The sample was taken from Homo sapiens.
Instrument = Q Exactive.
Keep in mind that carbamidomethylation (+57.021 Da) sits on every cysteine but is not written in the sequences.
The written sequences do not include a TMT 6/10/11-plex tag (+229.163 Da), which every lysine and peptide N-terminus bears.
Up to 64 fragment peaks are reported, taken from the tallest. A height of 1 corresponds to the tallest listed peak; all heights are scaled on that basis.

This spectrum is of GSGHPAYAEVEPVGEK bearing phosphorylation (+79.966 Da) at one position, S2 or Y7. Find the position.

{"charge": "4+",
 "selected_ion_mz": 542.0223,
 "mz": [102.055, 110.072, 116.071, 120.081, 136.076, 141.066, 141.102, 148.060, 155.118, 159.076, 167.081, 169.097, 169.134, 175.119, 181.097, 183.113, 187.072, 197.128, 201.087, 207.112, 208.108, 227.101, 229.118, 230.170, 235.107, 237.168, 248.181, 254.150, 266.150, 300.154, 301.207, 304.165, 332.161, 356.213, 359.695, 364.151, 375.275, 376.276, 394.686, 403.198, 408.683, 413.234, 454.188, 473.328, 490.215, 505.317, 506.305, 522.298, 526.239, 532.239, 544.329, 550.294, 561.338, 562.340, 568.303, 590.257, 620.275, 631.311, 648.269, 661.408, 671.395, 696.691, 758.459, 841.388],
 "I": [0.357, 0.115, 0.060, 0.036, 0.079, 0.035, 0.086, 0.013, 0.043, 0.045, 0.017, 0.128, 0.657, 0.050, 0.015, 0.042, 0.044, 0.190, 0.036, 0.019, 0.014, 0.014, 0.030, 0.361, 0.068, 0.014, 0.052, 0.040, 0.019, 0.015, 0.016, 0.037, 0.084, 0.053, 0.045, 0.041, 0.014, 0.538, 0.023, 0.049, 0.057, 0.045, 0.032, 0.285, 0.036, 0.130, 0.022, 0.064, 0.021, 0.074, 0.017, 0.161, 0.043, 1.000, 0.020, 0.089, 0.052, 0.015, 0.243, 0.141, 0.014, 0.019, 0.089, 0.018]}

So it is S2: GS(ph)GHPAYAEVEPVGEK. There is a fit between b6^2+ at 408.683, b2 at 454.188 and b4 at 648.269 and S2, and none between b6^2+ at 408.683, b2 at 454.188 and b4 at 648.269 and Y7.

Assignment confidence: very strong
Peak annotations: 102.06 imm E; 110.07 imm H; 136.08 imm Y; 141.10 internal PA-CO; 159.08 internal GE-CO; 169.10 internal PA; 169.13 internal PV-CO; 187.07 internal GE; 197.13 internal PV; 201.09 internal AE; 207.11 internal AY-CO; 227.10 internal EP; 229.12 internal EV; 230.17 whole tag; 235.11 internal AY; 254.15 internal PVG; 300.15 internal AEV; 332.16 internal PAY; 356.21 b2-H3PO4; 359.70 b6-H3PO4^2+; 364.15 internal YAE; 376.28 y1; 403.20 internal PAYA; 408.68 b6^2+; 413.23 b3-H3PO4; 454.19 b2; 490.22 b7^2+; 505.32 y2; 532.24 internal PAYAE; 544.33 y3-H2O; 550.29 b4-H3PO4; 562.34 y3; 590.26 b9^2+; 620.28 a4; 631.31 internal PAYAEV; 648.27 b4; 661.41 y4; 758.46 y5